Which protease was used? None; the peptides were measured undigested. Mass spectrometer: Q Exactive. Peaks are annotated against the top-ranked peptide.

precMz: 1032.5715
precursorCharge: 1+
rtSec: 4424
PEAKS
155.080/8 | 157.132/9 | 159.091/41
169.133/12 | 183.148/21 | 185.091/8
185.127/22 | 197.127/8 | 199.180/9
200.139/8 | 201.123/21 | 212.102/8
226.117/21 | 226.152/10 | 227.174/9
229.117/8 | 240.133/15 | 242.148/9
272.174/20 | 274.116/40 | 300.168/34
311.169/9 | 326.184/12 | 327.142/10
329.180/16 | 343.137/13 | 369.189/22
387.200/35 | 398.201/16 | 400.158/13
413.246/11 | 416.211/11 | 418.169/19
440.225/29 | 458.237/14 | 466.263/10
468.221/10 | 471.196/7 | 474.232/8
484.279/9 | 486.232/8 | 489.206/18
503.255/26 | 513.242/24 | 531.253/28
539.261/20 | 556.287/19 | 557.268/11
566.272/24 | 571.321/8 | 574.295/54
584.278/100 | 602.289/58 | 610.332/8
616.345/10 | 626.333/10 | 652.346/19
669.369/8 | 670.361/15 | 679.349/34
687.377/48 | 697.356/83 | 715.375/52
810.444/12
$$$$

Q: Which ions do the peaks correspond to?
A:
ion	m/z
b2	185.13
b3	242.15
b4	329.18
b5	416.21
b6	602.29
b7	715.38
b5-H2O	398.20
b6-H2O	584.28
b7-H2O	697.36
b8-H2O	810.44
a2	157.13
a6	574.30
a7	687.38
internal SWI-H2O	369.19
internal SWI	387.20
internal GSSW	418.17
internal SSWI	474.23
imm W	159.09

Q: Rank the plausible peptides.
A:
#1 ALGSSWIISV (0.99)

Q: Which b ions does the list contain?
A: b2, b3, b4, b5, b6 and b7.

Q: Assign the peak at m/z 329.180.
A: m/z 329.180: b4, the first 4 residues (ALGS), charge 1+.